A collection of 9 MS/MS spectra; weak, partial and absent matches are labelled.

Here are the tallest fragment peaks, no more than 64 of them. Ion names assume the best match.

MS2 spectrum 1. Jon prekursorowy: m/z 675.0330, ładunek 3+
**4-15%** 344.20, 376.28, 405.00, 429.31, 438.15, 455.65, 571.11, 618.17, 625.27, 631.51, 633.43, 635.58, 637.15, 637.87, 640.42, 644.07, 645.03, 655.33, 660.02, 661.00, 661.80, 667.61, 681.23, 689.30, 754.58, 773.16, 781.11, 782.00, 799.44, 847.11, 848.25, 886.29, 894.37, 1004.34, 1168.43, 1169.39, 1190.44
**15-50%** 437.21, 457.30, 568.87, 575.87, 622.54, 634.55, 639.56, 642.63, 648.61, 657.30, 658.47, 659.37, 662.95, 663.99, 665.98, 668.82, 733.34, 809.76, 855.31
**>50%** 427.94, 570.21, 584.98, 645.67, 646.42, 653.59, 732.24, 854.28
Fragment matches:
mz,ion
660.02,y6
854.28,y8
427.94,y8^2
568.87,y11^2
645.67,y13^2
689.30,y14^2
732.24,b6
886.29,b8
1168.43,b11
584.98,b11^2
633.43,b12^2
782.00,b15^2
575.87,b11-H2O^2
668.82,p-H2O^3
661.00,y6+i
733.34,b6+i
855.31,y8+i
1169.39,b11+i
Putative IDs:
#1 (+229.16)-SIGSASPGPGQPPLSSPTR at M+1, about even, 40%
Observed mass: 2022.077 Da (M+1 peak)

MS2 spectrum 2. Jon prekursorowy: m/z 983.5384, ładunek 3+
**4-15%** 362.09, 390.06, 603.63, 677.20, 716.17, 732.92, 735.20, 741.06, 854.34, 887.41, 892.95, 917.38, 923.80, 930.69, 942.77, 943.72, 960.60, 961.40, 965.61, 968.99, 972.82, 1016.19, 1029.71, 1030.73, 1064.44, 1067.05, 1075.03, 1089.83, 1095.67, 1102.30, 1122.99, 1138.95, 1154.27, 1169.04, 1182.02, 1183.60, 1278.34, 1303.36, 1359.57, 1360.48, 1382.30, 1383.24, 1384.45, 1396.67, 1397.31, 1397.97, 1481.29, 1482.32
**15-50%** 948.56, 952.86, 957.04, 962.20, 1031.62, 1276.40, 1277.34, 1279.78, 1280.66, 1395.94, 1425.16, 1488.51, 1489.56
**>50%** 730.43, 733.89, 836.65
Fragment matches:
mz,ion
917.38,y8
1064.44,y9
1276.40,y11
1488.51,y13
923.80,y14^2
972.82,y15^2
1279.78,y21^2
390.06,b1
1102.30,b8
730.43,b9^2
836.65,b11^2
892.95,b12^2
942.77,b13^2
1016.19,b14^2
1303.36,b19^2
362.09,a1
1489.56,y13+i
Putative IDs:
#1 (+229.16)-C(+57.02)PVC(+57.02)TGVVK(+229.16)PDIVFFGEQLPAR at M+1, almost certain, 99%
Bonds covered: 9 of 21; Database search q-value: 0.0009; Organism: Mus musculus; Observed mass: 2947.593 Da (M+1 peak); Order not fixed by the main ion series: P2-V7, P10-D11, F15-L19, P20-R22

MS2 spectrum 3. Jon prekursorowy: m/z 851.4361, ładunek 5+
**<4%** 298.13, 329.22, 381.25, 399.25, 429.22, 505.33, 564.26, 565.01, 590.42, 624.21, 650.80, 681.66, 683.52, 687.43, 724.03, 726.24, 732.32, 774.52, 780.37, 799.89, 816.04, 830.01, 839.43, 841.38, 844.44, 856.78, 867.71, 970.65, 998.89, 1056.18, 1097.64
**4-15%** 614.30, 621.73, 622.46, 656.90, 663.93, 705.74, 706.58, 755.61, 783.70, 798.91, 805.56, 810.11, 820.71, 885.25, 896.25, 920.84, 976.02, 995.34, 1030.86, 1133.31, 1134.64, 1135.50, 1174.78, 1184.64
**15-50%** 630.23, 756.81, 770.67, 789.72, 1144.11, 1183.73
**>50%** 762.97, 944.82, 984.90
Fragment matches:
mz,ion
505.33,y2
944.82,y13^2
995.34,y14^2
762.97,y17^3
329.22,b1
920.84,b14^2
984.90,b15^2
1097.64,b17^2
1133.31,b18^2
1183.73,b19^2
1134.64,y17-H2O^2
756.81,y17-H2O^3
770.67,b10^2 or b5
Putative IDs:
#1 (+229.16)-VPQESK(+229.16)DPAEGN(+0.98)GAQPEATPGDGDK(+229.16)PEETQEK(+229.16), more likely than not, 80%
Observed mass: 4252.144 Da

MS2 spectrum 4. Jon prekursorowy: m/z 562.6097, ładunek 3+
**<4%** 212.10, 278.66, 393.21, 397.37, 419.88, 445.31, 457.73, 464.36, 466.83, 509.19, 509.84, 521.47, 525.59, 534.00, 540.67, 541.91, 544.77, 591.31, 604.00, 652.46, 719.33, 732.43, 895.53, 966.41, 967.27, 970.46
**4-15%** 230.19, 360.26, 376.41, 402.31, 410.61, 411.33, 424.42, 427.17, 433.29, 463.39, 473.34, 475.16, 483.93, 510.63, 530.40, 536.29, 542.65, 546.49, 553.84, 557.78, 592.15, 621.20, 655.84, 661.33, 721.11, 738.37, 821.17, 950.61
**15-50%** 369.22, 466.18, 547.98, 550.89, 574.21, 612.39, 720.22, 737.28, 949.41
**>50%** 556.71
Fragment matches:
mz,ion
376.41,y1
463.39,y2
574.21,y3
737.28,y4
369.22,y4^2
433.29,y5^2
966.41,y6
483.93,y6^2
592.15,y8^2
591.31,b3
720.22,b4
821.17,b5
411.33,b5^2
949.41,b6
612.39,b8^2
655.84,b9^2
445.31,y2-H2O
719.33,y4-H2O
402.31,b5-H2O^2
466.18,b6-H2O^2
547.98,y7^2 or b7-H2O^2
464.36,y2+i
721.11,b4+i
738.37,y4+i
950.61,b6+i
Putative IDs:
#1 (+229.16)-NC(+57.02)SETQYE(-18.01)SK(+229.16), more likely than not, 65%
#2 (+229.16)-NC(+57.02)SETQYES(-18.01)K(+229.16), less likely, 25%
The doubt is over which residue is modified.
Organism: Mus musculus; Observed mass: 1684.807 Da

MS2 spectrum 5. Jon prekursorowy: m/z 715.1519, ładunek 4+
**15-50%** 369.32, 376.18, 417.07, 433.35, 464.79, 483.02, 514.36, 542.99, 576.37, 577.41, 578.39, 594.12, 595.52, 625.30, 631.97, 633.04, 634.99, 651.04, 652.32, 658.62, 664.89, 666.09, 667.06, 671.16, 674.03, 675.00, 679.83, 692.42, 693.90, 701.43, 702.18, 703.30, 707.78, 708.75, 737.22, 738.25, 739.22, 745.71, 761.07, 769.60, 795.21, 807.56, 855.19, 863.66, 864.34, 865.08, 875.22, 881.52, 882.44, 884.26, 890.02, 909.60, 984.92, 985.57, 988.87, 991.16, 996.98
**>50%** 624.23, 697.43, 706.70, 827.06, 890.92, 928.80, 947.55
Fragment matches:
mz,ion
376.18,y1
576.37,y3
890.92,y12^2
594.12,y12^3
631.97,y13^3
996.98,y14^2
664.89,y14^3
909.60,b14^2
991.16,b15^2
Putative IDs:
#1 (+229.16)-LAPLIQVIQDC(+57.02)SHLYHYTVK(+229.16) at M+1, highly likely, 95%
Bonds covered: 7 of 19; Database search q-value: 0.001; Organism: Mus musculus; Observed mass: 2856.578 Da (M+1 peak); Order not fixed by the main ion series: L1-Q6, Q9-L14, H16-Y17, T18-V19

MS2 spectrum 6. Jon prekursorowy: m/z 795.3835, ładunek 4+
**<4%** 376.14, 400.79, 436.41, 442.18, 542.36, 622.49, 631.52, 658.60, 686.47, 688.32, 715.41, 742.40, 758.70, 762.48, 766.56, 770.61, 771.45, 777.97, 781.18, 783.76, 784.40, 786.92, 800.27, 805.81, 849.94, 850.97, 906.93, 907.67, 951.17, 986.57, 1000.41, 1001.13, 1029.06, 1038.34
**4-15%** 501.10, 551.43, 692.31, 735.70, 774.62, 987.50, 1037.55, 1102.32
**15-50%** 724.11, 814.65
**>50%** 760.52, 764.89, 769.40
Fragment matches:
mz,ion
686.47,b4
724.11,b11^2
774.62,b12^2
Putative IDs:
#1 (+229.16)-VLPFNAETC(+57.02)NATGPDLEFSMH(+57.02)DGTIR, less likely, 15%
#2 (+229.16)-VLPFNAETC(+57.02)NATGPDLEFSM(+57.02)HDGTIR, less likely, 15%
The doubt is over which residue is modified.
Observed mass: 3177.505 Da

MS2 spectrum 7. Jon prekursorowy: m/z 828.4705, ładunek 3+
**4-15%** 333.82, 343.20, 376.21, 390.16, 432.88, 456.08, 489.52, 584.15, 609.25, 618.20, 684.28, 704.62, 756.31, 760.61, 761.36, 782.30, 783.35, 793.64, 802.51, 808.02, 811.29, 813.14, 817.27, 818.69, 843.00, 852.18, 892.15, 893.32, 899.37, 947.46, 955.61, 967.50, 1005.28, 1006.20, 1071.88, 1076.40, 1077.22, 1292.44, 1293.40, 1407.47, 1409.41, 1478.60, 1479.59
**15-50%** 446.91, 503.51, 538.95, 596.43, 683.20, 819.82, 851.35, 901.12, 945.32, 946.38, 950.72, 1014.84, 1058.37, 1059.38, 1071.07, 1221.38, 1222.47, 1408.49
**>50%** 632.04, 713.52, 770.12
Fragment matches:
mz,ion
343.20,y3
456.08,y4
584.15,y5
683.20,y6
782.30,y7
945.32,y8
1058.37,y9
1221.38,y10
1292.44,y11
1478.60,y13
609.25,b3
333.82,b4^2
390.16,b5^2
446.91,b6^2
503.51,b7^2
1076.40,b8
538.95,b8^2
596.43,b9^2
632.04,b10^2
713.52,b11^2
770.12,b12^2
851.35,b13^2
950.72,b15^2
1014.84,b16^2
1071.07,b17^2
901.12,b14^2 or y16-NH3^2
1407.47,y12 or b11-H2O
684.28,y6+i
783.35,y7+i
946.38,y8+i
1293.40,y11+i
Putative IDs:
#1 (+229.16)-NQHGLLLAN(+0.98)AYIYVVQLPAR, highly likely, 95%
Bonds covered: 15 of 19; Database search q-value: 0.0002; Observed mass: 2482.390 Da; Order not fixed by the main ion series: N1-H3, P18-R20

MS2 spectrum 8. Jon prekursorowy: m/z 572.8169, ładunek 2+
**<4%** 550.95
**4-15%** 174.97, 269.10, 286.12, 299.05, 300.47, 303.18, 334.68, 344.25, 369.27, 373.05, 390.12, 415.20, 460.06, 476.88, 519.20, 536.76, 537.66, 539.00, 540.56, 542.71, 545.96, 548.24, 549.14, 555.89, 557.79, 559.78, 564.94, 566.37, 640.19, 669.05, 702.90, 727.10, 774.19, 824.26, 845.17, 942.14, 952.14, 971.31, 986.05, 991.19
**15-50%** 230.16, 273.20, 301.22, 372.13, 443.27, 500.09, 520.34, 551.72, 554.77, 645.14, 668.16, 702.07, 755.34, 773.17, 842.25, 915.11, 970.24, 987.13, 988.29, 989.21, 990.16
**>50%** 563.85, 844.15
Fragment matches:
mz,ion
174.97,y1
303.18,y2
390.12,y3
476.88,y4
548.24,y5
645.14,y6
702.07,y7
773.17,y8
844.15,y9
301.22,b1
372.13,b2
443.27,b3
500.09,b4
668.16,b6
755.34,b7
842.25,b8
970.24,b9
460.06,y4-NH3
824.26,b8-H2O
273.20,a1
344.25,a2
415.20,a3
640.19,a6
563.85,p-H2O^2
373.05,b2+i
549.14,y5+i
669.05,b6+i
702.90,y7+i
774.19,y8+i
845.17,y9+i
971.31,b9+i
Putative IDs:
#1 (+229.16)-AAAGPASSQR, almost certain, 99%
Bonds covered: 9 of 9; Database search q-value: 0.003; Organism: Mus musculus; Observed mass: 1143.619 Da; Cleavage: one end was not made by the enzyme; Order not fixed by the main ion series: none

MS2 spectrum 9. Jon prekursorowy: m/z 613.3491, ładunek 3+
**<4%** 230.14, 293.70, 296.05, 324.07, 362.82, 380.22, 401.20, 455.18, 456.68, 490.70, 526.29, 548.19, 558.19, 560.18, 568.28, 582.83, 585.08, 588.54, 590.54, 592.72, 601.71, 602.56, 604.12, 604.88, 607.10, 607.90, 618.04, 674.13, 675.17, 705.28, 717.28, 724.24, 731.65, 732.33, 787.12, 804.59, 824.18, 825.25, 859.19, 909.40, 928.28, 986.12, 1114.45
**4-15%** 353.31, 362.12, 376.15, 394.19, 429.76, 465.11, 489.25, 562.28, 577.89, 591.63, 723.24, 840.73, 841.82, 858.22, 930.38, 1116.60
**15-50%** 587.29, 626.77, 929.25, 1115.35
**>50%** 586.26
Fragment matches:
mz,ion
376.15,y1
489.25,y2
586.26,y3
293.70,y3^2
723.24,y4
362.12,y4^2
455.18,y5^2
490.70,y6^2
674.13,b5
394.19,b6^2
858.22,b7
429.76,b7^2
929.25,b8
465.11,b8^2
1115.35,b9
558.19,b9^2
626.77,b10^2
731.65,b12^2
587.29,y3+i
724.24,y4+i
859.19,b7+i
930.38,b8+i
Putative IDs:
#1 (+229.16)-GSGENLAAWHPIK(+229.16), almost certain, 99%
Bonds covered: 8 of 12; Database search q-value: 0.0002; Observed mass: 1837.025 Da; Order not fixed by the main ion series: G1-N5

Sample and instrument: The sample was sourced from Mus musculus. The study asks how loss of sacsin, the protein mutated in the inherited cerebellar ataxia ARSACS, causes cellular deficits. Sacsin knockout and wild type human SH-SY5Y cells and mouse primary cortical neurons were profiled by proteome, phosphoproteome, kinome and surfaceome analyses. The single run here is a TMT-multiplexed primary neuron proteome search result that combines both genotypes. The proteins were cleaved with trypsin. Fragmentation was done with CID. The fragment scans are low resolution (about ±0.5 m/z).